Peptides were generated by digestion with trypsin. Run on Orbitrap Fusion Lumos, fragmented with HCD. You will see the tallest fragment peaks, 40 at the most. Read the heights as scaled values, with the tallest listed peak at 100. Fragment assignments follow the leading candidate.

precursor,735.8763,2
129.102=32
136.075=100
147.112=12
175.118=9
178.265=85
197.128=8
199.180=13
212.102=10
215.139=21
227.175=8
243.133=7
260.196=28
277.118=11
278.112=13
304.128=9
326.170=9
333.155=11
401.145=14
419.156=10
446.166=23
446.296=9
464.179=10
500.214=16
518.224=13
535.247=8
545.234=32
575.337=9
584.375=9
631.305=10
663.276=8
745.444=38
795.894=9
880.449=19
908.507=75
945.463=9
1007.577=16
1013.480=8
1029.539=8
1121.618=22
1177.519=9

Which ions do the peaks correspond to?
- 136.08: immonium Y
- 215.14: internal IE-CO
- 243.13: internal IE
- 260.20: y2
- 278.11: internal YN
- 446.17: b4-H2O
- 446.30: y4
- 464.18: b4
- 545.23: b5-H2O
- 575.34: y5
- 745.44: y7
- 908.51: y8
- 1007.58: y9
- 1121.62: y10

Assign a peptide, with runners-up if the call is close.
EGYNVYGIESVKI (confidence 99%)

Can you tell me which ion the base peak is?
Identity of m/z 136.075: immonium Y - the immonium ion of tyrosine.

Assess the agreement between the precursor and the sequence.
Expected m/z 735.8774; deviation -1.5 ppm.